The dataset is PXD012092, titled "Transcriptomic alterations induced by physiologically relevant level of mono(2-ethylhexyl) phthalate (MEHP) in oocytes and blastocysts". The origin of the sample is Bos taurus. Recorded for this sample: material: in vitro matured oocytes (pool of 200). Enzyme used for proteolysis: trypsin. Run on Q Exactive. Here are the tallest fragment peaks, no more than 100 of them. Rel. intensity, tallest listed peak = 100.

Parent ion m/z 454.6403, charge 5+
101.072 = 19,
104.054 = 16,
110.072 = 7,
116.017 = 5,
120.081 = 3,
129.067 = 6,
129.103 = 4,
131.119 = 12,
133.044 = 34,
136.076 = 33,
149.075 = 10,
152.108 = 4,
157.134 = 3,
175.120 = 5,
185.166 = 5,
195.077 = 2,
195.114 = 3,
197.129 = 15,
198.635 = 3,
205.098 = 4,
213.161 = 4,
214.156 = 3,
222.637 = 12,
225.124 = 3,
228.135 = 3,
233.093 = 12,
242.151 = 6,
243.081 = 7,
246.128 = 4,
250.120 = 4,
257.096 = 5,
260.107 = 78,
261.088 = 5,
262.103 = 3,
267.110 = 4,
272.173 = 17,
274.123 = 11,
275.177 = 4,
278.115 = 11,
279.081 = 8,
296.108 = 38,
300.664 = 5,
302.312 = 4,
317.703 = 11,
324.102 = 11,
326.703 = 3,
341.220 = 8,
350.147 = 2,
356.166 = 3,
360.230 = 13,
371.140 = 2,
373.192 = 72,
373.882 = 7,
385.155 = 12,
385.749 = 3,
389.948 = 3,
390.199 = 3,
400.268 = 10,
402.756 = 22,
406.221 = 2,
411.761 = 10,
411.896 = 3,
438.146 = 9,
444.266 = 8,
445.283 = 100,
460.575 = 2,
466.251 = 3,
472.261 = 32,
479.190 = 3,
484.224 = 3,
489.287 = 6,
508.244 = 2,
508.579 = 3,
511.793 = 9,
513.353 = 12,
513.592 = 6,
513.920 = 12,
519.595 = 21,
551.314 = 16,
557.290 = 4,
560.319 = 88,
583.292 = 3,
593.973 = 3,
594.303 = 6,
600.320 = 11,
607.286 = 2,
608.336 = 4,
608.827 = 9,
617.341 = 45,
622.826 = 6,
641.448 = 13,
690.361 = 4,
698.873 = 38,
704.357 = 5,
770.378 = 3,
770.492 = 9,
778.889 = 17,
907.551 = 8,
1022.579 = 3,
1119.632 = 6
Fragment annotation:
imm Q: 101.072
imm M: 104.054
imm H: 110.072
imm C(cam): 133.044
imm Y: 136.076
y(1): 175.120
LV-CO internal: 185.166
LV internal: 213.161
QL-CO internal: 214.156
VQ internal: 228.135
QL internal: 242.151
b(2)-NH3: 243.081
LC(+57.02)-CO internal: 246.128
YN-CO internal: 250.120
b(2): 260.107
HE internal: 267.110
y(2): 272.173
LC(+57.02) internal: 274.123
YN internal: 278.115
C(+57.02)Y-CO internal: 296.108
C(+57.02)Y internal: 324.102
QLV internal: 341.220
PDH internal: 350.147
b(3)-NH3: 356.166
b(3): 373.192
y(9)(3+): 373.882
y(6)(2+): 385.749
y(3): 400.268
y(10)(3+): 411.896
C(+57.02)YN internal: 438.146
a(4): 444.266
y(11)(3+): 466.251
b(4): 472.261
PDHE internal: 479.190
y(8)(2+): 511.793
y(4): 513.353
y(12)(3+): 519.595
y(9)-H2O(2+): 551.314
y(13)(3+): 557.290
y(9)(2+): 560.319
b(5)-NH3: 583.292
b(5): 600.320
PDHEK internal: 607.286
y(10)-H2O(2+): 608.336
y(10)-NH3(2+): 608.827
y(10)(2+): 617.341
y(5): 641.448
y(11)-NH3(2+): 690.361
y(11)(2+): 698.873
y(12)-NH3(2+): 770.378
y(6): 770.492
y(12)(2+): 778.889
y(7): 907.551
y(8): 1022.579
y(9): 1119.632
Putative IDs:
* MQLVQLC(+57.02)YNPDHEKLKPR (very high, 99%)
Modified residues: carbamidomethylation on C7
Theoretical neutral mass: 2268.1507 Da
Share of listed intensity explained: 69%
Bonds covered: 16 of 17
From protein: Glutathione S-transferase (GSTM3, Q2KIV8)
Protein's organism: Bos taurus
Order not fixed by the main ion series: M1-Q2